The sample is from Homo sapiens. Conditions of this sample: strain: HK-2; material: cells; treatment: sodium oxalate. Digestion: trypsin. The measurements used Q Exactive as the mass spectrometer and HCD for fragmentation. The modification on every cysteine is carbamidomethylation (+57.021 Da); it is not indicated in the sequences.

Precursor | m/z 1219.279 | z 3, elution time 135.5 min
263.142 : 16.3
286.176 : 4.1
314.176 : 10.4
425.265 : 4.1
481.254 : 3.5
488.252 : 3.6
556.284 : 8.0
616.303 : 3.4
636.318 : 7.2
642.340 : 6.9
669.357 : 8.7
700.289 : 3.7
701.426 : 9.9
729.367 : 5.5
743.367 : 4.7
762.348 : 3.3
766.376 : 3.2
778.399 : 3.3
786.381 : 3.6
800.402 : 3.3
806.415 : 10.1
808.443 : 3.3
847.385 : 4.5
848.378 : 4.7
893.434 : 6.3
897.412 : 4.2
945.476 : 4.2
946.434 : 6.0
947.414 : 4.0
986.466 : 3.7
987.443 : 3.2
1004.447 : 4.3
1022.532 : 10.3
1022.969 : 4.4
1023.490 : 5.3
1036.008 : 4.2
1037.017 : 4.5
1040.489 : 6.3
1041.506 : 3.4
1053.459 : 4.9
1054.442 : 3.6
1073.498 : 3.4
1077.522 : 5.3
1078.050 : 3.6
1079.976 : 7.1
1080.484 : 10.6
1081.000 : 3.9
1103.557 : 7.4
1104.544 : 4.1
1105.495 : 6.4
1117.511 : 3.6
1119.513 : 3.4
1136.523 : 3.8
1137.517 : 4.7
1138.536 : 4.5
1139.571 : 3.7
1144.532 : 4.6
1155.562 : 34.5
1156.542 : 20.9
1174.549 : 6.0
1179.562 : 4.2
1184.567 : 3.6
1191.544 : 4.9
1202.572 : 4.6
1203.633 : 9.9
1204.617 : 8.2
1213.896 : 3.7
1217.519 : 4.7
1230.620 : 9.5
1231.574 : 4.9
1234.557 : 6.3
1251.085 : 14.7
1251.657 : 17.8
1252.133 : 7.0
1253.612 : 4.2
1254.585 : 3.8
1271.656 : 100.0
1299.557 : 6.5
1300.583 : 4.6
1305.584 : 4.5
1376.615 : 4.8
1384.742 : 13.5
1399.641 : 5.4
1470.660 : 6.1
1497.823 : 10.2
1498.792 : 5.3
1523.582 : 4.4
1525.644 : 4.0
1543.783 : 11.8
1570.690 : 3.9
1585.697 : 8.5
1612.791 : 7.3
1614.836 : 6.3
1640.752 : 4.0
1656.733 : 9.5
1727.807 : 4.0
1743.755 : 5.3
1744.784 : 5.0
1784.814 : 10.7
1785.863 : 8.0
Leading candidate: [Acetyl]-SAIQNLHSFDPFADASKGDDLLPAGTEDYIHIR, fairly high
Mods: acetylation on the N-terminus
Share of listed intensity explained: 41%
Bonds covered: 15 of 32
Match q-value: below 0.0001
Source protein: Eukaryotic translation initiation factor 1 (EIF1, P41567)
Peaks accounted for:
a3	286.18
b3	314.18
y3	425.27
y11^2	636.32
b6	669.36
b7	806.42
b8	893.43
y7	945.48
b9-17	1023.49
y19^2	1036.01
b20^2	1079.98
b20^2 13C	1080.48
y9	1103.56
b21^2	1136.52
b10-18	1137.52
b10-17	1138.54
b10	1155.56
b22-17^2	1184.57
y22^2	1202.57
y11-18	1253.61
y11	1271.66
y12	1384.74
b12	1399.64
y13	1497.82
b14	1585.70
b15	1656.73